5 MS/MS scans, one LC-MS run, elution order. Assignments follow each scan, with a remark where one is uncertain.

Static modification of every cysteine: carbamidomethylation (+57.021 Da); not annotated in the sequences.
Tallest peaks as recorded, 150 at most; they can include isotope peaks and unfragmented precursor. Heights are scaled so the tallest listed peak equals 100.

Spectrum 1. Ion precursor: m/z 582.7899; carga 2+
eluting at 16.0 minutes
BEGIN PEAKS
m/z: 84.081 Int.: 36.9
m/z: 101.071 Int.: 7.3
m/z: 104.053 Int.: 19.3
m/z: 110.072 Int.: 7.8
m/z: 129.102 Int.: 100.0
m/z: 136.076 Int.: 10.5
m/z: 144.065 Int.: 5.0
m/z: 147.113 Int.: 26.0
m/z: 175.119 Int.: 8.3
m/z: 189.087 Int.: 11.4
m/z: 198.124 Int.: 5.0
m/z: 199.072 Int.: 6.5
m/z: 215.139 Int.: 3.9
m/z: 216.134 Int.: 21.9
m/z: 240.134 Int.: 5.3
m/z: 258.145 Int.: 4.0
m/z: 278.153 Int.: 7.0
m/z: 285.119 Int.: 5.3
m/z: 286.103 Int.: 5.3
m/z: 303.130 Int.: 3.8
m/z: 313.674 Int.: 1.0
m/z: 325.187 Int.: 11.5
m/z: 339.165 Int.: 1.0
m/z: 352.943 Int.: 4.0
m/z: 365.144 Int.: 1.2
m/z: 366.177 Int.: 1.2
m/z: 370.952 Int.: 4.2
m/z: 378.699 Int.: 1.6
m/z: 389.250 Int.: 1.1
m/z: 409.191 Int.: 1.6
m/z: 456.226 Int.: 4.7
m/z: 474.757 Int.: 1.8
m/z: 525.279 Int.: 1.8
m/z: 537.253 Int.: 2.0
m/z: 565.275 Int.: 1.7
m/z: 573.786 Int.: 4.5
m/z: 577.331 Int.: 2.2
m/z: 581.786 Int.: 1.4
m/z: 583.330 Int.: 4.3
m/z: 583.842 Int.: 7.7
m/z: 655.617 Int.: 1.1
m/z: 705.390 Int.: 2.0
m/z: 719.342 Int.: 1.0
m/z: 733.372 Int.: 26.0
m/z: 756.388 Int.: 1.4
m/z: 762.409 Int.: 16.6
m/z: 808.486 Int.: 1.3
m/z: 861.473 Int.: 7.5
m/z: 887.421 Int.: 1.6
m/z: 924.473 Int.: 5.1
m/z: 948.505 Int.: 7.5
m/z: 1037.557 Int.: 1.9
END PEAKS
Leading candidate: DTSKPVQMMK (near certain, 98%)
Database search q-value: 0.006
Neutral mass: 1163.565 Da
Residues whose order the peaks leave open: P5-V6
Fragment ions: 147.113 -> y1 | 278.153 -> y2 | 409.191 -> y3 | 537.253 -> y4 | 733.372 -> y6 | 861.473 -> y7 | 948.505 -> y8 | 474.757 -> y8++ | 525.279 -> y9++ | 756.388 -> b7 | 378.699 -> b7++ | 887.421 -> b8 | 129.102 -> y1-H2O | 199.072 -> b2-H2O | 286.103 -> b3-H2O | 189.087 -> a2 | 573.786 -> parent-H2O++ | 325.187 -> int(PVQ) | 456.226 -> int(PVQM) | 84.081 -> immonium K-NH3 | 101.071 -> immonium Q | 104.053 -> immonium M

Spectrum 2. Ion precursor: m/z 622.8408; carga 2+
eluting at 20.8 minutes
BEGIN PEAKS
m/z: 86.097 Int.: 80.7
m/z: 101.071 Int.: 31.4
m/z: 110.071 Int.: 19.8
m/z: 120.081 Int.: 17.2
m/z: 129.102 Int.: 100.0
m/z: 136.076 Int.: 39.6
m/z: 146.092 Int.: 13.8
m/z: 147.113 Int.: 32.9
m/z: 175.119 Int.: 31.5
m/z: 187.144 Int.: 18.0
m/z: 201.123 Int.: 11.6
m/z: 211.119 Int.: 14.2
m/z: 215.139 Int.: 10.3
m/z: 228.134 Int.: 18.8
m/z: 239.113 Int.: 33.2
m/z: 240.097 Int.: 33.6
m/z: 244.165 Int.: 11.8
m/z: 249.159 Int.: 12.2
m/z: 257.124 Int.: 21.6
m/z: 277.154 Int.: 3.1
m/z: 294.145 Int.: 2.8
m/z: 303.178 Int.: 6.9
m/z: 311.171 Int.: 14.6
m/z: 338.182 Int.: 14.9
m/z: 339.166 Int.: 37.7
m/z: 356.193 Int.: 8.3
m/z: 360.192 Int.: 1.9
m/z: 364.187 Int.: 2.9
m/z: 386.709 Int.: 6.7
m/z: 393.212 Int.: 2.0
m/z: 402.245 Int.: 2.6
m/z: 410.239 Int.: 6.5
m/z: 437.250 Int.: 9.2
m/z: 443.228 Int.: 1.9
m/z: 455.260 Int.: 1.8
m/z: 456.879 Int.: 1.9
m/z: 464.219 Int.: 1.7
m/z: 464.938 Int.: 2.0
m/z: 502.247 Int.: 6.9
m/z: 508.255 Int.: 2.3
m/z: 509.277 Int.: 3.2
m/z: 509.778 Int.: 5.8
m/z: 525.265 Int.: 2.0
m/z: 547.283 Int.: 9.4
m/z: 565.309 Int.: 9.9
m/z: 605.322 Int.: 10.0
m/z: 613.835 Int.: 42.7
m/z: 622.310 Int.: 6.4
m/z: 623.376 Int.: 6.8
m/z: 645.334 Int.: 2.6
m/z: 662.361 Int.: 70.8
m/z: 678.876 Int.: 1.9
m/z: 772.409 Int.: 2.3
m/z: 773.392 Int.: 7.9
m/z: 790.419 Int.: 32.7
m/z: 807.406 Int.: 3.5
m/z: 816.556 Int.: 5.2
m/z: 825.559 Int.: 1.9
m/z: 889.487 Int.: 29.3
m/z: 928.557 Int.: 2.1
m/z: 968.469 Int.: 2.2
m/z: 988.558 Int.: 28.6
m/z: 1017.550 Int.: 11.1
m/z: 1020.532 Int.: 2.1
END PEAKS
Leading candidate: no peptide assigned
Neutral mass: 1243.667 Da

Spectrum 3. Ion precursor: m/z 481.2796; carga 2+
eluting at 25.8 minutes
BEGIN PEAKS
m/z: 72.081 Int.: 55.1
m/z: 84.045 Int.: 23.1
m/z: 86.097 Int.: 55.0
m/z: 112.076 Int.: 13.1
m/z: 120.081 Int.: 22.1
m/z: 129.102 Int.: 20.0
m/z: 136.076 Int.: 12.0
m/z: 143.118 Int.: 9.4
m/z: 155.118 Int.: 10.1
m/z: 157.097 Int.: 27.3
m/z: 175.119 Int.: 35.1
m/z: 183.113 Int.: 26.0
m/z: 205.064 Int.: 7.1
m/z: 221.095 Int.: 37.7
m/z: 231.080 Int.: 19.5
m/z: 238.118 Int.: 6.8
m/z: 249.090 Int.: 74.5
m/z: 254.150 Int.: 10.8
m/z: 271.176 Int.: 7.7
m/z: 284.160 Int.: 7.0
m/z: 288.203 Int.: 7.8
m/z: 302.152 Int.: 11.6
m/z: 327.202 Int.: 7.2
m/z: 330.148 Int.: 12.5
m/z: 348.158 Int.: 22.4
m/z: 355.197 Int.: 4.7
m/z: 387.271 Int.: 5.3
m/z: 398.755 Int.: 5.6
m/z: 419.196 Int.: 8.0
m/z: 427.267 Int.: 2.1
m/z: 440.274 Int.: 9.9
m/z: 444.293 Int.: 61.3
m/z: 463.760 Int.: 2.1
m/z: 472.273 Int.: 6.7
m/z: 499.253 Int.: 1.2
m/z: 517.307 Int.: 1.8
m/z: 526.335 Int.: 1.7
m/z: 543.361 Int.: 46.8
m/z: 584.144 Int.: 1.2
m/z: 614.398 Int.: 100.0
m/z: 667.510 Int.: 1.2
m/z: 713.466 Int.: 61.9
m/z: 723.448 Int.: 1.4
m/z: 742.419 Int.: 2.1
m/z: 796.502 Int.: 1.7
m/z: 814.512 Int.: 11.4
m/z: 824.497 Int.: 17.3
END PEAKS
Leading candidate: M(+15.99)SLAVGVIR (likely, 65%); M(+15.99)SLVAGVIR (long shot, 10%); other (long shot, 25%)
Two adjacent residues could be the other way round.
Neutral mass: 960.545 Da
Fragment ions, assuming the first: 175.119 -> y1 | 288.203 -> y2 | 387.271 -> y3 | 444.293 -> y4 | 543.361 -> y5 | 614.398 -> y6 | 814.512 -> y8 | 348.158 -> b3 | 419.196 -> b4 | 271.176 -> y2-NH3 | 427.267 -> y4-NH3 | 526.335 -> y5-NH3 | 796.502 -> y8-H2O | 398.755 -> y8-H2O++ | 284.160 -> b3-CH4SO | 330.148 -> b3-H2O | 355.197 -> b4-CH4SO | 472.273 -> parent-H2O++ | 129.102 -> int(VG-CO) | 157.097 -> int(VG) | 327.202 -> int(AVGV) | 72.081 -> immonium V | 86.097 -> immonium L/I

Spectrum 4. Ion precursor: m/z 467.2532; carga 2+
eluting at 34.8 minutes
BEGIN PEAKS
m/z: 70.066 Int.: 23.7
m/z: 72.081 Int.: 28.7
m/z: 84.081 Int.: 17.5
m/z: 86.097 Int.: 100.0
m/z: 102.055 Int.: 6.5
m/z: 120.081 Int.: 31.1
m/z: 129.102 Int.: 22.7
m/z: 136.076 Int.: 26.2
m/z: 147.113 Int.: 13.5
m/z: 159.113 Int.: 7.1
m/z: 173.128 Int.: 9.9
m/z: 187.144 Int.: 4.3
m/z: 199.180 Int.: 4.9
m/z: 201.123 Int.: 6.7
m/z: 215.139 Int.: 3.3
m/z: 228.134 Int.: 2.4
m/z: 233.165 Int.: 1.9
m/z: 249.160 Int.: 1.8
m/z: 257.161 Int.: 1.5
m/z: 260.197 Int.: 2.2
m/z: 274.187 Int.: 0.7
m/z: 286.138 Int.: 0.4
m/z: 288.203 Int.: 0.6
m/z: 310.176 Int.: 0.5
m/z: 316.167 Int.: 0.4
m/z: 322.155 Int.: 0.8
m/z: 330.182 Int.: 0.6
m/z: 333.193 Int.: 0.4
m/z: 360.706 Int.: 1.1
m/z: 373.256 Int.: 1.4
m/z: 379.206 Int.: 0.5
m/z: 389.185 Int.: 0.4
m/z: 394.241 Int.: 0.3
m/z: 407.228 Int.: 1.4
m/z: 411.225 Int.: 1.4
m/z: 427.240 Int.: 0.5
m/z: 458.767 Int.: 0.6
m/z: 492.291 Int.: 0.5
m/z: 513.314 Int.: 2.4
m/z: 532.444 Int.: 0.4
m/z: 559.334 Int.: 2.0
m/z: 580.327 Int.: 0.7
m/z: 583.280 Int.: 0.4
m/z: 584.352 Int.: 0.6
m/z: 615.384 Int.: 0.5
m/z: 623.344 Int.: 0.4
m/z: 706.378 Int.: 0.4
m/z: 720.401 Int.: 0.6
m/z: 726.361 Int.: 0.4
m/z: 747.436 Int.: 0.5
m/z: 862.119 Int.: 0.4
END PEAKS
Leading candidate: none found
Neutral mass: 932.492 Da

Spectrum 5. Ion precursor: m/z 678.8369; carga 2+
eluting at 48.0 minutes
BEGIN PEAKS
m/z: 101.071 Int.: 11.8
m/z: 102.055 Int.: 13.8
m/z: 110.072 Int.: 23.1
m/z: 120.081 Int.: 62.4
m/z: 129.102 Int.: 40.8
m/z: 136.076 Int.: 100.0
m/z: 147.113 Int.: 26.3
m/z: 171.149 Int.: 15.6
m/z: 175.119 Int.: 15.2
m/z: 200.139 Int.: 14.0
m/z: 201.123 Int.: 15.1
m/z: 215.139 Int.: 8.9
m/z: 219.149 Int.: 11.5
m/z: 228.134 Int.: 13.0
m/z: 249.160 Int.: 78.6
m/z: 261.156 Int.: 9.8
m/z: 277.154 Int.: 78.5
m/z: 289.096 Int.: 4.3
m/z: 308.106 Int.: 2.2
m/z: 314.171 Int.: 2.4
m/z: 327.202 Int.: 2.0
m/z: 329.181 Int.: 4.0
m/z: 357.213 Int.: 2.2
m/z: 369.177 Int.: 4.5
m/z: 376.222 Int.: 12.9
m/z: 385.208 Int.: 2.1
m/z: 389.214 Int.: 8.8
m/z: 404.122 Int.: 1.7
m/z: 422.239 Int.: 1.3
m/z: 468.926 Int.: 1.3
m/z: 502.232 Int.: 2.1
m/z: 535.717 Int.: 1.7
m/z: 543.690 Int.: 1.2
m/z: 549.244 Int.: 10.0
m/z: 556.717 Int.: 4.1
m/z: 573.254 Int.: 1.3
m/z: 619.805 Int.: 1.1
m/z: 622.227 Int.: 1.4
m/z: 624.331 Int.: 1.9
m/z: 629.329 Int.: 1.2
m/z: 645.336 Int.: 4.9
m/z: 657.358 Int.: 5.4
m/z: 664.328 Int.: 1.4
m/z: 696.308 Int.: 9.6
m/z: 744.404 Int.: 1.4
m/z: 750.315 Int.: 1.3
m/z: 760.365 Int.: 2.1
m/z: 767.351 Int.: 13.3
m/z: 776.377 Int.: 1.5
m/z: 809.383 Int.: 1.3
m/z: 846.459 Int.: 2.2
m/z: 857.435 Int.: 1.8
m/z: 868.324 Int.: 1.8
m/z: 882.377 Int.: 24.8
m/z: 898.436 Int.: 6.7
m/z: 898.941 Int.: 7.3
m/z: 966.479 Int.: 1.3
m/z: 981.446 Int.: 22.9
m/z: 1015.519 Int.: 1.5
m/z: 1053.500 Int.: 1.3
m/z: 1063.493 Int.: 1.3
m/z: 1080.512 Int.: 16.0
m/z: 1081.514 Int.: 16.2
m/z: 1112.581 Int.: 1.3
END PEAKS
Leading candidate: no peptide assigned
Neutral mass: 1355.659 Da

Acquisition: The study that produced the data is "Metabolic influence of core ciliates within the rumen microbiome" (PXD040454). The sample was taken from Capra hircus. Sample conditions: material: rumen fluid. Peptides were generated by digestion with trypsin. Instrument: Q Exactive HF.